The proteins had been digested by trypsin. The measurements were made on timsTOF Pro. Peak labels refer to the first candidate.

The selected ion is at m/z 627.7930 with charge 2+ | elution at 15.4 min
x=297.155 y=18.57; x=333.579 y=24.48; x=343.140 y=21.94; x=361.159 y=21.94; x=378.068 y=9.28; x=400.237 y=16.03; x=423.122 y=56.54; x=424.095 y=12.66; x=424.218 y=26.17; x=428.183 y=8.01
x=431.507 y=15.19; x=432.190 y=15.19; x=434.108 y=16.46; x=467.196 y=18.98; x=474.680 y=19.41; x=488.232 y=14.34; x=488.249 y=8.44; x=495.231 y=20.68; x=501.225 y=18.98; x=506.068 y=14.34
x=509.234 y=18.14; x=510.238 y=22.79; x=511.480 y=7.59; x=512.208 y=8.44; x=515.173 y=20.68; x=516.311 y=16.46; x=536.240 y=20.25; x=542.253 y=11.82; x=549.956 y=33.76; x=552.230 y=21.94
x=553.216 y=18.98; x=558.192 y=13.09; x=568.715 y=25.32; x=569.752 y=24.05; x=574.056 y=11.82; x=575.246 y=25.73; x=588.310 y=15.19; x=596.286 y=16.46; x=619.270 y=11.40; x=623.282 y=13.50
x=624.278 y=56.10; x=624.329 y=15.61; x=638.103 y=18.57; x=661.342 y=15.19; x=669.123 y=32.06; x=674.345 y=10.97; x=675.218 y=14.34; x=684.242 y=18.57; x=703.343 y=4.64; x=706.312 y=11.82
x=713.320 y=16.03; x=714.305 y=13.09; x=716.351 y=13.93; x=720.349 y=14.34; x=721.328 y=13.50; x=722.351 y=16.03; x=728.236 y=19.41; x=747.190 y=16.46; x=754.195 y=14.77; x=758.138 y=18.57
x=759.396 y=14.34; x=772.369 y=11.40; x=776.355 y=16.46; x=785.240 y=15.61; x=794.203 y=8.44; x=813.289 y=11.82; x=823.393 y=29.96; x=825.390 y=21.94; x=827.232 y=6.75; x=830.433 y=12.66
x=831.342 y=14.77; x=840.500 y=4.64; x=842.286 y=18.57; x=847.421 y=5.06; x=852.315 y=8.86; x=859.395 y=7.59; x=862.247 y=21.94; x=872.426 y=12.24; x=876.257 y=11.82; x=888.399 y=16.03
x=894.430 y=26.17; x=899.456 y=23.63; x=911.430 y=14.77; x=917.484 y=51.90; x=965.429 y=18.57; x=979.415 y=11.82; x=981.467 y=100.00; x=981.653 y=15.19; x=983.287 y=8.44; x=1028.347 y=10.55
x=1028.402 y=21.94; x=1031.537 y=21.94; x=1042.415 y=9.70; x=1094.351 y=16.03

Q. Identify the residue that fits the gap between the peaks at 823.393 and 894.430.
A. The spacing of 71.037 matches alanine (A), whose residue mass is 71.037.

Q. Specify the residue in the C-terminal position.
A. Lysine, written K.

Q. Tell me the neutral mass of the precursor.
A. The calculation (m/z − 1.00728) × 2 returns 1253.571 Da.

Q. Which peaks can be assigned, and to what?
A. 509.234 y_5, 623.282 y_6 +N, 722.351 y_7 +V, 823.393 y_8 +T, 894.430 y_9 +A, 981.467 y_10 +S, 361.159 b_3 +C[Carbamidomethyl]IS, 432.190 b_4 +A, 759.396 y_8-CH4SO, 830.433 y_9-CH4SO, 343.140 b_3-H2O, 619.270 p-NH3(2+)

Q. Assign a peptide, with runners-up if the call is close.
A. C[Carbamidomethyl]ISATVNTGGM[Oxidation]K
Match probability: 99%